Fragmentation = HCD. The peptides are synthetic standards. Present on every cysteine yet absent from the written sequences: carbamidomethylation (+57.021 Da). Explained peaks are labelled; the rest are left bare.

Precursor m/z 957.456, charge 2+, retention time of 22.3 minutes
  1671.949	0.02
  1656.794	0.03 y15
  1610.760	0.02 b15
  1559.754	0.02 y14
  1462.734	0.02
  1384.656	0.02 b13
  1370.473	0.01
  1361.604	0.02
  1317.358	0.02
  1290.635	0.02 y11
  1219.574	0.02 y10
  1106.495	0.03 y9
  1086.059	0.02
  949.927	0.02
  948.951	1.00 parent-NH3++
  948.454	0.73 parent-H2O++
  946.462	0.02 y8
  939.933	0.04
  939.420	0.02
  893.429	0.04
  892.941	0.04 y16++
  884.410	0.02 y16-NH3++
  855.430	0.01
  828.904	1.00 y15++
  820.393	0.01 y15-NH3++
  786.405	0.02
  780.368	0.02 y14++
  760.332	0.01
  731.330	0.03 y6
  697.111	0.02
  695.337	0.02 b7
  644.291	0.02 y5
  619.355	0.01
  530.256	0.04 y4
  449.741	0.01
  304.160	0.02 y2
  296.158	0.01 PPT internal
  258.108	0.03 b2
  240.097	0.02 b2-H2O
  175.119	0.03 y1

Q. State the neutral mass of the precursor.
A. In daltons, 1912.897, from (m/z − 1.00728) × 2.

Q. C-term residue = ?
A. It is arginine (R).

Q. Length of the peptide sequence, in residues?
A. Its length is 17 residues.

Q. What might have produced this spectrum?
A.
1. EQPPTAALCSKSNPEER: confident

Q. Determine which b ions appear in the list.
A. b2, b7, b13 and b15.

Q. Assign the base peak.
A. m/z 828.904 is due to y15++, that is, the last 15 residues (PPTAALCSKSNPEER), charge 2+.

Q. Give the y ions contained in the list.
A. y1, y2, y4, y5, y6, y8, y9, y10, y11, y14, y15 and y16.